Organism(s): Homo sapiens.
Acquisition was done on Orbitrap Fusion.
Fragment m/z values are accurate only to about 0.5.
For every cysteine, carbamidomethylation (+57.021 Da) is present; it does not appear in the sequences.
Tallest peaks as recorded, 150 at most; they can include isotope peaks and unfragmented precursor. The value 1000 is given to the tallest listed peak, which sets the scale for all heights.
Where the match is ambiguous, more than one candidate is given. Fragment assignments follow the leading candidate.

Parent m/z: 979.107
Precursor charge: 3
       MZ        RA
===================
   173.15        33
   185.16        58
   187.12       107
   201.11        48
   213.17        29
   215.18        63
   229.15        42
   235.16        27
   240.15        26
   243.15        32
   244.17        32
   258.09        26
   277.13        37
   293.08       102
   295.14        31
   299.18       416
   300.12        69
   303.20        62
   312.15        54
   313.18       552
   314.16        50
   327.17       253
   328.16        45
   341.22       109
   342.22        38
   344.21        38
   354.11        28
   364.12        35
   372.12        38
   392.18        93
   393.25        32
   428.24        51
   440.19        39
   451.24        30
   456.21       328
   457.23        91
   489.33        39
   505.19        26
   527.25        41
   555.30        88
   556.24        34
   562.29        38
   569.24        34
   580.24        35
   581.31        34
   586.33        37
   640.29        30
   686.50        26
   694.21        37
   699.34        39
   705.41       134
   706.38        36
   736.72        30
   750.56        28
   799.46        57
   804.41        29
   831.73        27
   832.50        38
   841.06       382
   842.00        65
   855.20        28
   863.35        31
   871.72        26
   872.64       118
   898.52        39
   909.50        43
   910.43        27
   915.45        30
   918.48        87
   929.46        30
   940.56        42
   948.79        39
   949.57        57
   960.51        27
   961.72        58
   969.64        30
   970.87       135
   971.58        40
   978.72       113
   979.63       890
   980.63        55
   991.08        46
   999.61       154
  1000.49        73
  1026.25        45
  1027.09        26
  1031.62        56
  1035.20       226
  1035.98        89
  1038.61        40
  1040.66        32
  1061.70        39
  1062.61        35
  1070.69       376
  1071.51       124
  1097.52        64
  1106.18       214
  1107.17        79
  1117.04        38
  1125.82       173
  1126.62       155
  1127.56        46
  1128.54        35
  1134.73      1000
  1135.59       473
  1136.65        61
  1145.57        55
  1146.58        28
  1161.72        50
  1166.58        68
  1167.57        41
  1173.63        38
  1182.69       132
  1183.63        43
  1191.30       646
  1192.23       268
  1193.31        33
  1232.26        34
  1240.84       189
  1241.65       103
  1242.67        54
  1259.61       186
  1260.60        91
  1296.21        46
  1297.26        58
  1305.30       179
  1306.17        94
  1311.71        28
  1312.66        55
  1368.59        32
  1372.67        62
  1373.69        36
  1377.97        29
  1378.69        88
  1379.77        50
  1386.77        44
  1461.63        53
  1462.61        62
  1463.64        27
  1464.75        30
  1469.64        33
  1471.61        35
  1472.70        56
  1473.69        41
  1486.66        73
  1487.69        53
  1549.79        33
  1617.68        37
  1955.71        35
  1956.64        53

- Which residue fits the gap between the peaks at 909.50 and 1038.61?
  The observed gap, 129.11, agrees with the residue mass of glutamate (E), 129.04.

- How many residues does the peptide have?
  25 residues in total.

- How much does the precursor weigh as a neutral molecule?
  Applying (m/z − 1.00728) × 3 yields 2934.299 Da.

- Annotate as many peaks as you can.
  y1 185.16, y2 313.18, y7 909.50, y8 1038.61, y13²⁺ 841.06, y14²⁺ 898.52, y16²⁺ 999.61, y17²⁺ 1035.20, y18²⁺ 1070.69, y19²⁺ 1106.18, y20²⁺ 1134.73, y21²⁺ 1191.30, y22²⁺ 1240.84, y23²⁺ 1305.30, b2 327.17, b3 456.21, b4 555.30, b20²⁺ 1125.82, a2 299.18, b3+i 457.23, b4+i 556.24, y7+i 910.43

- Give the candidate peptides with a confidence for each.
  YYEVLGAAATTDYNNNHEGR[Label:13C(6)15N(4)]EEDQR[Label:13C(6)15N(4)]
ID confidence: very high, 99%
Could also be: nothing close

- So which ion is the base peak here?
  That peak, m/z 1134.73, is y20²⁺: the last 20 residues (GAAATTDYNNNHEGREEDQR), charge 2+.

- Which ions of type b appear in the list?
  b2, b3, b4 and b20.

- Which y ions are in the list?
  y1, y2, y7, y8, y13, y14, y16, y17, y18, y19, y20, y21, y22 and y23.